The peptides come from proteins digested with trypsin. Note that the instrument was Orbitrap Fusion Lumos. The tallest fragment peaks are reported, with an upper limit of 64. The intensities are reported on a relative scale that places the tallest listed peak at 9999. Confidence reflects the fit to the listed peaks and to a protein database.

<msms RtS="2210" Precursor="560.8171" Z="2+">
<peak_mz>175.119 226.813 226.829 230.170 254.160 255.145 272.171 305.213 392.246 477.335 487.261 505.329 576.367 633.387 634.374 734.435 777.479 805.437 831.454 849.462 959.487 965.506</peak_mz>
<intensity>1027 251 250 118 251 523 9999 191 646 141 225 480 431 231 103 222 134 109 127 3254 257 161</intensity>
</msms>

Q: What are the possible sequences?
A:
- [TMTpro]-SLAGTDPR (firm, 99%)

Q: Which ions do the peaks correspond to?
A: 272.17 is y2, 849.46 is b6, 175.12 is y1, 392.25 is b1, 255.15 is y2-NH3, 505.33 is b2, 576.37 is b3, 254.16 is y2-H2O, 633.39 is b4, 734.44 is b5, 305.21 is tag ion, 477.34 is a2, 831.45 is b6-H2O

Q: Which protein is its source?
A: diguanylate cyclase (Bd3766, Q6MGZ9), residues 40 to 47.

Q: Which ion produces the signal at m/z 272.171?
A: At m/z 272.171 the ion is y2, which denotes the last 2 residues (PR), charge 1+.

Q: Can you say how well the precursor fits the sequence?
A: -1.1 ppm, based on a calculated m/z of 560.8177.